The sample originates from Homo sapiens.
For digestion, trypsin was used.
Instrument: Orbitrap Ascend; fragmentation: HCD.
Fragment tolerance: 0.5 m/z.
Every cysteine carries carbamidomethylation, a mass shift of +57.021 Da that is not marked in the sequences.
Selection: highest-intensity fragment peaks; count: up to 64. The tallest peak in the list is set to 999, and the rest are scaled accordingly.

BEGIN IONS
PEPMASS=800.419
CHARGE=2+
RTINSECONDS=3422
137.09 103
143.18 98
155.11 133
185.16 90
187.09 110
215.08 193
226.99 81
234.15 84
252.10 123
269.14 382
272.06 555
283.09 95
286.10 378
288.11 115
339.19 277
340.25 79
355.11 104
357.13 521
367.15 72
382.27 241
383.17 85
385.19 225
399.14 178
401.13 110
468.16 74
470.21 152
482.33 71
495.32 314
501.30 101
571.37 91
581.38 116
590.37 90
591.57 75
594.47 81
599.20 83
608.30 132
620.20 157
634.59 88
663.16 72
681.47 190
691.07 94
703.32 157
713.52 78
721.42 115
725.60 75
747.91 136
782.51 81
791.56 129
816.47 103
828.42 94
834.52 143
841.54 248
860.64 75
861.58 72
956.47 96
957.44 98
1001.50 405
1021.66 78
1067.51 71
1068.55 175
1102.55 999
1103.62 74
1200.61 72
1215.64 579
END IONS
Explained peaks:
* 155.11 = y1 +K(+8.01)
* 269.14 = y2 +N
* 382.27 = y3 +I
* 495.32 = y4 +L
* 594.47 = y5 +V
* 681.47 = y6 +S
* 841.54 = y7 +C
* 1001.50 = y8 +C
* 501.30 = y8++
* 1102.55 = y9 +T
* 1215.64 = y10 +L
* 608.30 = y10++
* 215.08 = b2 +VD
* 272.06 = b3 +G
* 385.19 = b4 +L
* 599.20 = b6 +LT
* 137.09 = y1-H2O
* 252.10 = y2-NH3
* 367.15 = b4-H2O
* 581.38 = b6-H2O
* 1200.61 = b11-H2O
* 187.09 = a2
* 357.13 = a4
* 470.21 = a5
* 571.37 = a6
* 791.56 = prec-H2O++
* 383.17 = y3 isotope
* 1103.62 = y9 isotope
ID: VDGLLTCCSVLINK(+8.01) (99%)
Modified residues: a heavy SILAC label on K14
Elemental formula: C61[13C]6H118N16[15N]2O22S2
Organism: Homo sapiens
Neutral mass: 1598.823 Da